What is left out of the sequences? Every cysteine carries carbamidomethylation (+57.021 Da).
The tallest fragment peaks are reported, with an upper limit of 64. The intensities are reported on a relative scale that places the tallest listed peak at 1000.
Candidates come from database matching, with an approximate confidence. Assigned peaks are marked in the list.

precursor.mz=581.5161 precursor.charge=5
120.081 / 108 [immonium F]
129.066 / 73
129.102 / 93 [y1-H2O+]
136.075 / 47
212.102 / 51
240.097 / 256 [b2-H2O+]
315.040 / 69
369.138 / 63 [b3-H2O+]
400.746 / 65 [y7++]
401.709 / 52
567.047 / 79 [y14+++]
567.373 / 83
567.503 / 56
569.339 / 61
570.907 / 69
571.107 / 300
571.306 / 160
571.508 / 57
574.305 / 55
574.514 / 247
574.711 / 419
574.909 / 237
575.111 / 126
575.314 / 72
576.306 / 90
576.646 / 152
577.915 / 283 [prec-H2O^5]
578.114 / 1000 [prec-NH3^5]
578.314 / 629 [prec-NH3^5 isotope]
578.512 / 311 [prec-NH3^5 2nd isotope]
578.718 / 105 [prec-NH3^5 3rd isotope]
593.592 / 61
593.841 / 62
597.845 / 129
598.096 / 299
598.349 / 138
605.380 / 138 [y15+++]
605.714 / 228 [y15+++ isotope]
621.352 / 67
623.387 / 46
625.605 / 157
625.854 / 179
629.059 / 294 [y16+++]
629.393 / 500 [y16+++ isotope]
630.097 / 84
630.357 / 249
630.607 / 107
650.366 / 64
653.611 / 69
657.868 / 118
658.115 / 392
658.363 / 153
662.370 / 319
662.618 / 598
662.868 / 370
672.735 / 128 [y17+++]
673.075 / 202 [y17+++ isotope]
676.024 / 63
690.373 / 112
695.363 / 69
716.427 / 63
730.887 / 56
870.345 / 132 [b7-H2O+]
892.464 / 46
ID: EQEEDKEMADFLRIKLKPLDKVTK - uncertain
Measured neutral mass: 2902.544 Da

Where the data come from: The origin of the sample is Homo sapiens. Proteolysis was carried out with trypsin. Fragment ions were generated by HCD.